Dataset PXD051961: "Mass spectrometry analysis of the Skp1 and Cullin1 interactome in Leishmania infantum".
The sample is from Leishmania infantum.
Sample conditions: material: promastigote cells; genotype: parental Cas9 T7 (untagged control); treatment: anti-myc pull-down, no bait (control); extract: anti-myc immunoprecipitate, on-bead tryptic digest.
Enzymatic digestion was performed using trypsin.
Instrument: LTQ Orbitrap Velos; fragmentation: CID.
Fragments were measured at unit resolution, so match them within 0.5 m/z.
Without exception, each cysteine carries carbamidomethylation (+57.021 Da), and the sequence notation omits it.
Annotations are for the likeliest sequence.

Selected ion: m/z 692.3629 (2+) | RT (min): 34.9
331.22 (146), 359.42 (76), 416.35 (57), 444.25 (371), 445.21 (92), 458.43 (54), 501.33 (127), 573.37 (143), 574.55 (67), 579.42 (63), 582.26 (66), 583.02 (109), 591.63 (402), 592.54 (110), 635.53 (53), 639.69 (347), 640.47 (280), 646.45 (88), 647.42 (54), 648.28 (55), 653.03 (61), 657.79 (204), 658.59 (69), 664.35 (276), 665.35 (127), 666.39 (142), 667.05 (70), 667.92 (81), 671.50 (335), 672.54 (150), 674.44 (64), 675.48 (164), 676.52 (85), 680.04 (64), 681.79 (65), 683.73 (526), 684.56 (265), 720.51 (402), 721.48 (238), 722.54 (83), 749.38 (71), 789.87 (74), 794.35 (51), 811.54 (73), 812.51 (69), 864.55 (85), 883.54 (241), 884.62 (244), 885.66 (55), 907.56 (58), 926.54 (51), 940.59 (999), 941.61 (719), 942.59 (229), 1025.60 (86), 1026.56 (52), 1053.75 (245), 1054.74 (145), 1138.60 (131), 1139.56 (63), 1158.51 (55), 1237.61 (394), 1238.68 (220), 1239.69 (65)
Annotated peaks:
| m/z | ion |
|---|---|
| 940.59 | y8 |
| 941.61 | y8 13C |
| 683.73 | parent-H2O^2+ |
| 591.63 | y10^2+ |
| 720.51 | y6 |
| 1237.61 | b11 |
| 444.25 | b4 |
| 664.35 | b6 |
| 1053.75 | y9 |
| 883.54 | y7 |
| 721.48 | y6 13C |
| 1238.68 | b11 13C |
| 331.22 | b3 |
| 1054.74 | y9 13C |
| 573.37 | y5 |
| 1138.60 | b10 |
| 501.33 | b5 |
| 665.35 | b6 13C |
| 445.21 | b4 13C |
| 1025.60 | b9 |
| 359.42 | y3 |
| 811.54 | b7 |
| 574.55 | y5 13C |
| 1139.56 | b10 13C |
| 416.35 | a4 |
| 458.43 | y4 |
| 1026.56 | b9 13C |
| 794.35 | b7-NH3 |
| 926.54 | b8 |
Peptide matches:
  SDQLGYFDVLVK (prob. 99%)
Molecular formula: C64H98N14O20
Calculated mass: 1382.7082 Da
Precursor error: +2.2 ppm
Intensity explained: 61%
Cleavages seen: 10 of 11
Source protein: NADH-cytochrome b5 reductase (LINJ_22_0600, A4HZV4)
Location: 97-108
Measured neutral mass: 1382.711 Da
Residues the ladder does not order: S1-D2